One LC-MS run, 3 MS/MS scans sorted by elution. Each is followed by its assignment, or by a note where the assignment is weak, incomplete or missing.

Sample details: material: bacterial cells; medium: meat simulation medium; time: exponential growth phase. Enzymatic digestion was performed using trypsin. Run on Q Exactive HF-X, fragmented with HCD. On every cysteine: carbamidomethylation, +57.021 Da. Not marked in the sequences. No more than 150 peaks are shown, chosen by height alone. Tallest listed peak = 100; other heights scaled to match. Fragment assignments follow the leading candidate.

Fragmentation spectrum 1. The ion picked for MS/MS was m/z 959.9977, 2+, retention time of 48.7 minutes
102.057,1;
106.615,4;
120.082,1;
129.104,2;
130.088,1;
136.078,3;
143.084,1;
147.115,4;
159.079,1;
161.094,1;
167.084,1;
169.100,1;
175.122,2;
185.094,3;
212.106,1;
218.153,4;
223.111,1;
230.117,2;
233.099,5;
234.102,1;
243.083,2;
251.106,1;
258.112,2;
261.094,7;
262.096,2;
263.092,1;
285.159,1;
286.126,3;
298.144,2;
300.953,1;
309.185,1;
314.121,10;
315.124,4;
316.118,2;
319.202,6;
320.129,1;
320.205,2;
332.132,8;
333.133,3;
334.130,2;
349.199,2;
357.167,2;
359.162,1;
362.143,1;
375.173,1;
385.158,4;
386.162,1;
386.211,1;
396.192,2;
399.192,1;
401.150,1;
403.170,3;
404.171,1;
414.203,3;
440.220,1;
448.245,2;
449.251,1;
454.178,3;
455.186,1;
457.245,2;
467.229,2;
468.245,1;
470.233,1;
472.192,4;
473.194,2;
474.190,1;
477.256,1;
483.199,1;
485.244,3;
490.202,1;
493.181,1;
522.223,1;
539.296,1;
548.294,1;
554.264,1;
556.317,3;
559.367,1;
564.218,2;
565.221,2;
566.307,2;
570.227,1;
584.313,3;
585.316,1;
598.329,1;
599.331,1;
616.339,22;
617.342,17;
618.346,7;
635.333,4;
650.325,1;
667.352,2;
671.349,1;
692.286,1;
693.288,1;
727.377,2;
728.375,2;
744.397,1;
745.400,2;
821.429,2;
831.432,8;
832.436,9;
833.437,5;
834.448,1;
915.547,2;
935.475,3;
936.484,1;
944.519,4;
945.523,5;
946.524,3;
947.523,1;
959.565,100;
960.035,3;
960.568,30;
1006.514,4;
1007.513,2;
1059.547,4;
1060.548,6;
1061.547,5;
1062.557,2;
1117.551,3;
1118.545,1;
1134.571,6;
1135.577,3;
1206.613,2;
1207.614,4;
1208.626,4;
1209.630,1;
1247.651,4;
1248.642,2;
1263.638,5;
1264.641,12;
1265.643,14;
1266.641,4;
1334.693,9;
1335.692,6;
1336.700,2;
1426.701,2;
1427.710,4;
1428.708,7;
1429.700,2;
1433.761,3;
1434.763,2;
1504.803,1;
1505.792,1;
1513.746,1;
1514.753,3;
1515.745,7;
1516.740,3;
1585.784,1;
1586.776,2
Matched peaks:
  102.057 imm(E)
  129.104 y1-H2O
  130.088 y1-NH3
  147.115 y1
  218.153 y2
  258.112 internal GEA
  285.159 b4
  349.199 y3
  386.211 a5
  396.192 b5-H2O
  414.203 b5
  457.245 a6
  467.229 b6-H2O
  477.256 y4
  485.244 b6
  548.294 y5
  556.317 a7
  566.307 b7-H2O
  584.313 b7
  585.316 b7 isotope
  635.333 y6
  671.349 b8
  744.397 y15-NH3++
  821.429 y8
  935.475 y9
  936.484 y9 isotope
  1006.514 y10
  1007.513 y10 isotope
  1117.551 y11-NH3
  1118.545 y11-NH3 isotope
  1134.571 y11
  1135.577 y11 isotope
  1247.651 y12
  1334.693 y13
  1335.692 y13 isotope
  1336.700 y13 2nd isotope
  1433.761 y14
  1434.763 y14 isotope
  1504.803 y15
Possible identities:
1. GGLGEAVSIQANSVSAQMAK via the M+1 peak (99%)
Calculated monoisotopic mass: 1916.9626 Da; Source protein: Sugar-binding domain-containing protein (RAK27_08495, A0AAW9JPX4); Position in protein: 178-197; Organism: Carnobacterium maltaromaticum

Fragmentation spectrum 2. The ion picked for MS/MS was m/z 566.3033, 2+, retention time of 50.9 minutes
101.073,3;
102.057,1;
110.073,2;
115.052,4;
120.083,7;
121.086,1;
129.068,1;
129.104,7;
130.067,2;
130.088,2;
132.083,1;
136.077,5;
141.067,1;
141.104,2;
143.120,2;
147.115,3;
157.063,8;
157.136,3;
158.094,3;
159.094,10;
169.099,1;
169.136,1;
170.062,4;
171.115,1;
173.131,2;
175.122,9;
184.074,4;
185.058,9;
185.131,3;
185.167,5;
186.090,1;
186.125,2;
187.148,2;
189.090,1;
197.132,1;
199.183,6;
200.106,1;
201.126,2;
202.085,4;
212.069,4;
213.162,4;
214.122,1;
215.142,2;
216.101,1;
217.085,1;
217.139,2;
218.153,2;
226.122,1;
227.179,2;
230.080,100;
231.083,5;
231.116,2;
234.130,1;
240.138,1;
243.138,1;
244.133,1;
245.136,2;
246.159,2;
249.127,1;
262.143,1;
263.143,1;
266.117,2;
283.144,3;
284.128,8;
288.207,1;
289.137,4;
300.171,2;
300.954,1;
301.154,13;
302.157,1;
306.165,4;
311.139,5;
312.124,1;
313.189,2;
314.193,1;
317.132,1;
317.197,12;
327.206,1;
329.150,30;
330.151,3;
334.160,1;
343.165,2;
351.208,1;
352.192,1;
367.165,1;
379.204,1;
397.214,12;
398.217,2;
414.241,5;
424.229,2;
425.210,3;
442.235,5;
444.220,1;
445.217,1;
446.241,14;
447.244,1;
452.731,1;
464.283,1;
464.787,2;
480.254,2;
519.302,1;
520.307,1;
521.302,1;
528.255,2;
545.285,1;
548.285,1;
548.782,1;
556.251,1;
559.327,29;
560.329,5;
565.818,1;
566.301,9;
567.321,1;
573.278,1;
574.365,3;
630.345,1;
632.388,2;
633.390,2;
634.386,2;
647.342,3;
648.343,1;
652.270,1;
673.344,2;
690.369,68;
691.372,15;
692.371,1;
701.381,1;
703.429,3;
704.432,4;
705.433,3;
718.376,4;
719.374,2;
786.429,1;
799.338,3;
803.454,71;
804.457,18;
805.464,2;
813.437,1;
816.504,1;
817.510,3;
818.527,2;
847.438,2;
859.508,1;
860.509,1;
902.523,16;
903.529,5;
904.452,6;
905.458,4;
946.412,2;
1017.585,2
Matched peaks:
  102.057 imm(E)
  158.094 y1-NH3
  175.122 y1
  185.167 internal VL-CO
  202.085 a2
  212.069 b2-H2O
  213.162 internal VL
  215.142 internal LE-CO
  217.139 internal LM-CO
  230.080 b2
  231.083 b2 isotope
  243.138 internal LE
  245.136 internal LM
  246.159 y2
  300.171 y3-NH3
  301.154 a3
  302.157 a3 isotope
  311.139 b3-H2O
  312.124 b3-NH3
  317.197 y3
  329.150 b3
  330.151 b3 isotope
  414.241 a4
  425.210 b4-NH3
  442.235 b4
  445.217 internal MLEA
  446.241 y4
  447.244 y4 isotope
  545.285 a5
  556.251 b5-NH3
  559.327 y5
  560.329 y5 isotope
  566.301 precursor++
  573.278 b5
  673.344 y6-NH3
  690.369 y6
  691.372 y6 isotope
  692.371 y6 2nd isotope
  786.429 y7-NH3
  803.454 y7
  804.457 y7 isotope
  805.464 y7 2nd isotope
  902.523 y8
  903.529 y8 isotope
Possible identities:
1. NN[+0.9840]VLMLEAAR (90%)
2. N[+0.9840]NVLMLEAAR (10%)
Calculated monoisotopic mass: 1130.5754 Da; Source protein: Gfo/Idh/MocA family oxidoreductase (RAK27_08330, A0AAW9K5K4); Position in protein: 113-122; Organism: Carnobacterium maltaromaticum

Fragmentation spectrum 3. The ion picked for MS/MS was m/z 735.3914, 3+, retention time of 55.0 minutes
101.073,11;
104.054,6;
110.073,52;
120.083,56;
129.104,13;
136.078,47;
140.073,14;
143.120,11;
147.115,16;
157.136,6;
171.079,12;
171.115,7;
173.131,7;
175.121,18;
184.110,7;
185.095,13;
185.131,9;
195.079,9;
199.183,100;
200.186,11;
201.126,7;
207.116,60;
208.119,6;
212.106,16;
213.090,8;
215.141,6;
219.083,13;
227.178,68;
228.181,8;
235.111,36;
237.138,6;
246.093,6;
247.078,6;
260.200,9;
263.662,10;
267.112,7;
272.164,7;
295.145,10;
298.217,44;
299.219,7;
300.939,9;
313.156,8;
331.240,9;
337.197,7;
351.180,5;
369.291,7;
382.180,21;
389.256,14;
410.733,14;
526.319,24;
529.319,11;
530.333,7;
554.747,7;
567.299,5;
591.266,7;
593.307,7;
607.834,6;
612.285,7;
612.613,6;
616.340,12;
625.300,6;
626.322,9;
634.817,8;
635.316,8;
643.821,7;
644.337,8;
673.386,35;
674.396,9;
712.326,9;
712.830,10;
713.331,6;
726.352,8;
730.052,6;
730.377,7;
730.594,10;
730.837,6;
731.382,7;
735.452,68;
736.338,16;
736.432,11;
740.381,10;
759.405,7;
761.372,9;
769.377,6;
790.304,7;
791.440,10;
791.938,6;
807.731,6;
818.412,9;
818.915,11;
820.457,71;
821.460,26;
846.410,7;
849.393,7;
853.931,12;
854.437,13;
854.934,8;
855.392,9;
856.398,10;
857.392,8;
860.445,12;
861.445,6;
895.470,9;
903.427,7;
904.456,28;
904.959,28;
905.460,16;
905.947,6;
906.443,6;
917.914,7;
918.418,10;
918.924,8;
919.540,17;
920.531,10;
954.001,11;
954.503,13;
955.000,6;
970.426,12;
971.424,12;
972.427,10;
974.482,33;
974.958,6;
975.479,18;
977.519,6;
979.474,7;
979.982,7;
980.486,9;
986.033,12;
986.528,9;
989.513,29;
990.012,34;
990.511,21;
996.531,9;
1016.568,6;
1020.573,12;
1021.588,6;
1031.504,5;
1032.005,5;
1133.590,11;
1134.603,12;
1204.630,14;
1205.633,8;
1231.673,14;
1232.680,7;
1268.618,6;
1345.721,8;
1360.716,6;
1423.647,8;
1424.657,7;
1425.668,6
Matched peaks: no ion series assigned
Possible identities: no peptide assigned